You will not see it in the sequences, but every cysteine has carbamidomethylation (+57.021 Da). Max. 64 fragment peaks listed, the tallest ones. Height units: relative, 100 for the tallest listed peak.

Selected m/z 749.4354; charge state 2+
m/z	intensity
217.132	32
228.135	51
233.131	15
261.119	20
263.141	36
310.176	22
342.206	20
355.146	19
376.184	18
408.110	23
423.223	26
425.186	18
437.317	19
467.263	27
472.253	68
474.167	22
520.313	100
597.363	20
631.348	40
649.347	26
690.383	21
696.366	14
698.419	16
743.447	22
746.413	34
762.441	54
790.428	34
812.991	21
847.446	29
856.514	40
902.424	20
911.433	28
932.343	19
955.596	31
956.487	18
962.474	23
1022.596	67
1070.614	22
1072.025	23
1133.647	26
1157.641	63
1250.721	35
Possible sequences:
1) LNISDVIADILVGR | probable
Monoisotopic mass: 1496.8562 Da; Error: +0.0 ppm; Explained intensity: 18%; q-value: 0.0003; Neutral mass: 1496.856 Da; Residues whose order the peaks leave open: L1-N2, A8-R14
What each peak is:
ion	m/z
b2	228.14
y7	743.45
y8	856.51
y9	955.60
y10	1070.61
y11	1157.64

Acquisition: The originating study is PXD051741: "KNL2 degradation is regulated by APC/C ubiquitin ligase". Sample organism: Arabidopsis thaliana. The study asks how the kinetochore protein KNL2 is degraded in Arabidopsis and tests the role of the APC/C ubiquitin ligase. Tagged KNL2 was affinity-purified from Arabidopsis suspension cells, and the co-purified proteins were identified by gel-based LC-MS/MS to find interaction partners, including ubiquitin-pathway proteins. Recorded for this sample: extract: IgG bead affinity purification, in-gel tryptic digest. Enzyme used for proteolysis: trypsin. Acquisition instrument: maXis.